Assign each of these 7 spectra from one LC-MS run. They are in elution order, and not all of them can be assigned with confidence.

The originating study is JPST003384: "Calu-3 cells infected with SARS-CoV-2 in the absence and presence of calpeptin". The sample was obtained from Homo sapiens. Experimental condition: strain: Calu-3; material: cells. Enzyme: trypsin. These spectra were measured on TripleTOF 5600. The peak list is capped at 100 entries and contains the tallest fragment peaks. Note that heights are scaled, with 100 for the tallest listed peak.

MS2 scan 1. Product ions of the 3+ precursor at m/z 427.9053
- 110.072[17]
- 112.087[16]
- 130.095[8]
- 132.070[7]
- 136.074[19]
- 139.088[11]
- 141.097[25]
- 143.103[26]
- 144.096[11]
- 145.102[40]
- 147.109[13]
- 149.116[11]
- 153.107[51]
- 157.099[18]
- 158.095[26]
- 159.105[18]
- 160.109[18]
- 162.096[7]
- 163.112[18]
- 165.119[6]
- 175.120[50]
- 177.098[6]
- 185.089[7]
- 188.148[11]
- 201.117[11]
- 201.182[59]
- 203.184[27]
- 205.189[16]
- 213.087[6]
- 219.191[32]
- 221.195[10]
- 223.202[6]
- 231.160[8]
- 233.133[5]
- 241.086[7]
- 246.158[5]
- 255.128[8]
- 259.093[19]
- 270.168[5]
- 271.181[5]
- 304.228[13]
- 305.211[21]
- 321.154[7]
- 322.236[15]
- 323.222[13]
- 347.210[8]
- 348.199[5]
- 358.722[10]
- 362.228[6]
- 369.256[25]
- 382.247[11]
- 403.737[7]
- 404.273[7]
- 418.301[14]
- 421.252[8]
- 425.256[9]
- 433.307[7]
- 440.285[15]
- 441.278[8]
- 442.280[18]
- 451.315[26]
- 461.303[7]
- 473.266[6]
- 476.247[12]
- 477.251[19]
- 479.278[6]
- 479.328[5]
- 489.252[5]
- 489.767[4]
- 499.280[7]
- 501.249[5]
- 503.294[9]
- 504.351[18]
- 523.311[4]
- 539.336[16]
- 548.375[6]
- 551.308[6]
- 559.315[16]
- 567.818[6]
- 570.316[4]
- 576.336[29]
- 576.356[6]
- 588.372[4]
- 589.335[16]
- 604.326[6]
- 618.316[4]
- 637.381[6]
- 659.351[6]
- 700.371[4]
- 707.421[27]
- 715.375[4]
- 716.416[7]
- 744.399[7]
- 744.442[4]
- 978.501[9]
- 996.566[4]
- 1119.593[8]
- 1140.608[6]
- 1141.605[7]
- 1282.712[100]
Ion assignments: none made
Potential peptides: none found
Precursor neutral mass: 1280.694 Da

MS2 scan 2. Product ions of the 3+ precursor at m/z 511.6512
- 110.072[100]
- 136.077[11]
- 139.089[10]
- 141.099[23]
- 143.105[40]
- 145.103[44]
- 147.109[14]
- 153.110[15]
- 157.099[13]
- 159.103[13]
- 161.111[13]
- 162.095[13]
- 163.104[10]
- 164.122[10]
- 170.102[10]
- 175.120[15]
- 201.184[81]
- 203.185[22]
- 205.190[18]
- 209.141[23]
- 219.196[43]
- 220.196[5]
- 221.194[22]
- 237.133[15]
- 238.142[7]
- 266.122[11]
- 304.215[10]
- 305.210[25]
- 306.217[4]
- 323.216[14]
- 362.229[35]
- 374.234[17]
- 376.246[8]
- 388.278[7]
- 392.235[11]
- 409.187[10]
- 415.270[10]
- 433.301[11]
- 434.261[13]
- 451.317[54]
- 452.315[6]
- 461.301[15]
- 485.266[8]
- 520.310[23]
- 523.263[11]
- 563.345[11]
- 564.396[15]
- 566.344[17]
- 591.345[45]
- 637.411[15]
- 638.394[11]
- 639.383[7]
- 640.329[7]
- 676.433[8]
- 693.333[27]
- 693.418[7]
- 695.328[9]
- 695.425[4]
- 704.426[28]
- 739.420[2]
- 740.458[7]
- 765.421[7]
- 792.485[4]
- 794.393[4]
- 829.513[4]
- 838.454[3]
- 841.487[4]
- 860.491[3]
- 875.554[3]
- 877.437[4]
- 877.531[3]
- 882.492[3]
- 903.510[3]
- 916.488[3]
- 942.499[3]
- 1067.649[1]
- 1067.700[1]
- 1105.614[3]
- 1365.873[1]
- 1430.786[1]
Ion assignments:
110.07,imm. H
415.27,y4++
451.32,y1
485.27,b6++
520.31,b2
563.35,a3
564.40,y2
591.35,b3
676.43,a4
704.43,b4
829.51,y4
841.49,b5
Potential peptides: {"(+304.21)-SQAIHQLK(+304.21)": "70%"}
Precursor neutral mass: 1531.932 Da

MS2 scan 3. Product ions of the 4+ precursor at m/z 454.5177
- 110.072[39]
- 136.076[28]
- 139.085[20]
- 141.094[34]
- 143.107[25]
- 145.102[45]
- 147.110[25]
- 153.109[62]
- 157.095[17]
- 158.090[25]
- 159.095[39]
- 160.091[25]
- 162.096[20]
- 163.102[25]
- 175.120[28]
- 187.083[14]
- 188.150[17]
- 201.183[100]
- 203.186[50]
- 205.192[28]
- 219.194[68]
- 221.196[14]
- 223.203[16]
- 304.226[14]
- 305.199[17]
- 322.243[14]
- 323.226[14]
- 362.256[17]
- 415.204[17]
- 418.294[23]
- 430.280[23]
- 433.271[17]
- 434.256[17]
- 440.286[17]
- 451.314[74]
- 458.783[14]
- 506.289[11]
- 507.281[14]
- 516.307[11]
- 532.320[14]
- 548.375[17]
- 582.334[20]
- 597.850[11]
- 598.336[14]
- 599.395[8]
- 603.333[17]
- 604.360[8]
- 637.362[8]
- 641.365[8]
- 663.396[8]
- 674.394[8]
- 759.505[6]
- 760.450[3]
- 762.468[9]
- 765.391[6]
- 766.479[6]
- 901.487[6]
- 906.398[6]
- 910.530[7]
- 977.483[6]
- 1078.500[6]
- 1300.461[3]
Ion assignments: none made
Potential peptides: no confident match
Precursor neutral mass: 1814.042 Da

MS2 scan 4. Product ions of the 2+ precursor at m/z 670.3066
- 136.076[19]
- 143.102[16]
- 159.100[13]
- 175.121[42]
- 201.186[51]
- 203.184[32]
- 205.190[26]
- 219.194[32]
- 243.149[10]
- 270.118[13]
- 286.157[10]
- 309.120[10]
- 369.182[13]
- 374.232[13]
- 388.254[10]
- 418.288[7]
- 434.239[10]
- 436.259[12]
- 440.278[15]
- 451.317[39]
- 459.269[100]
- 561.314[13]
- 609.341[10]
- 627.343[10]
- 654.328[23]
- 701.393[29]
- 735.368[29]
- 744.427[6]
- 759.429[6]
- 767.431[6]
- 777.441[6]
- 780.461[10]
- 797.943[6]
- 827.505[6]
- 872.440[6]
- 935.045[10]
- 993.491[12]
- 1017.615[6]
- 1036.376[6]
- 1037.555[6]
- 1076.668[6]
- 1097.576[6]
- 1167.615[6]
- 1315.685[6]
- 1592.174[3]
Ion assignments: none made
Potential peptides: no reliable match
Precursor neutral mass: 1338.599 Da

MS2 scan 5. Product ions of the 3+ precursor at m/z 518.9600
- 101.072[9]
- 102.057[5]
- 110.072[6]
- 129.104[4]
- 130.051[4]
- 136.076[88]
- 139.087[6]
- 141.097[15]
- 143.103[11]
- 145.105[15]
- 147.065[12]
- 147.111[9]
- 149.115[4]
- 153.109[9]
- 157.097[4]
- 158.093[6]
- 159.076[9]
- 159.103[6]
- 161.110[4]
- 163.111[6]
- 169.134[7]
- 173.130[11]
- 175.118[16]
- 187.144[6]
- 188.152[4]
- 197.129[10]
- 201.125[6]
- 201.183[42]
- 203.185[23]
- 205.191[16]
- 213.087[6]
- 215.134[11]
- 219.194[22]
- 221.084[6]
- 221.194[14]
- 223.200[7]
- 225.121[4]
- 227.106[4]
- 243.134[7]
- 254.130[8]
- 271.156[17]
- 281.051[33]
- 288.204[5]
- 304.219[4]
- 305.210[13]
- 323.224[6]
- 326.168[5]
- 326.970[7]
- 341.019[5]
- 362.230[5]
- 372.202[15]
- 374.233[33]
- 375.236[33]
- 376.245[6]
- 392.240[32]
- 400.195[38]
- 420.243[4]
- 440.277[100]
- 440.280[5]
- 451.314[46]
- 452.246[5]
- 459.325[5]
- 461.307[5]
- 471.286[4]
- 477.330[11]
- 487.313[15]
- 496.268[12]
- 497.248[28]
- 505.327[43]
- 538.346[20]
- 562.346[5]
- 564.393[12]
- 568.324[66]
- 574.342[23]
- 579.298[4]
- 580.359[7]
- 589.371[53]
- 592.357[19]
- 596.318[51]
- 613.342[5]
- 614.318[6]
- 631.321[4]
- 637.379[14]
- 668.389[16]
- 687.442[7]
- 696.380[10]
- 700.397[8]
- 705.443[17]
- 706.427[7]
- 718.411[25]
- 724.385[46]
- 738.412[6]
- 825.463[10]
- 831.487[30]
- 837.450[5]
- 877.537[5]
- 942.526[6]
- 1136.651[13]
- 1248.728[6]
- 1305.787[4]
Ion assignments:
305.21,intact tag
451.31,y1
461.31,b1
562.35,y2-H2O
580.36,y2
589.37,b2
700.40,b3-H2O
718.41,b3
837.45,y4
Potential peptides: {"(+304.21)-RQEQEEK(+304.21)": "50%"}
Precursor neutral mass: 1553.858 Da

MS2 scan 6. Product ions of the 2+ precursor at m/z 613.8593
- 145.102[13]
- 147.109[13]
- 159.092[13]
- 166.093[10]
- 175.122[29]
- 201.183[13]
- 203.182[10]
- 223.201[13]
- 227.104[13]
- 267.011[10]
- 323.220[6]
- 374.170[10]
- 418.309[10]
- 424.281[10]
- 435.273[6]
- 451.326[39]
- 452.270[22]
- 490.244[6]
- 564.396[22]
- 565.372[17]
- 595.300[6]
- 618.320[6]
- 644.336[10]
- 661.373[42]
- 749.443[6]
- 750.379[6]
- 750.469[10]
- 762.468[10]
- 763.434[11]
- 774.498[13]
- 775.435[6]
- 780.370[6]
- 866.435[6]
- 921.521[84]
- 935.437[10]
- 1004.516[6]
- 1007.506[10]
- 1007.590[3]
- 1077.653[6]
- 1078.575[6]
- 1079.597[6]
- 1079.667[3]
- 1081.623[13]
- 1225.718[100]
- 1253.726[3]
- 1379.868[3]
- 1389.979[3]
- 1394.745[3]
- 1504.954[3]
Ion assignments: none made
Potential peptides: no peptide assigned
Precursor neutral mass: 1225.704 Da

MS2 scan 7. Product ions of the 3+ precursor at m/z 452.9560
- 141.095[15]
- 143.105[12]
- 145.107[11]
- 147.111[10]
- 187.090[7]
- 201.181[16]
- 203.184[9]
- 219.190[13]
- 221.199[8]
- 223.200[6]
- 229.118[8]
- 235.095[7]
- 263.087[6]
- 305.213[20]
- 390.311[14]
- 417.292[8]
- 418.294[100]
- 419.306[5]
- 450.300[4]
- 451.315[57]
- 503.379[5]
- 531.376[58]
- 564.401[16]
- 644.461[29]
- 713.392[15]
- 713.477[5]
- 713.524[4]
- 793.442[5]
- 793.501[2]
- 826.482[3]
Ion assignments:
305.21,intact tag
418.29,b1
503.38,a2
531.38,b2
644.46,b3
713.39,y6
826.48,y7
Potential peptides: {"(+304.21)-LILPELQAR": "35%"}
Precursor neutral mass: 1355.846 Da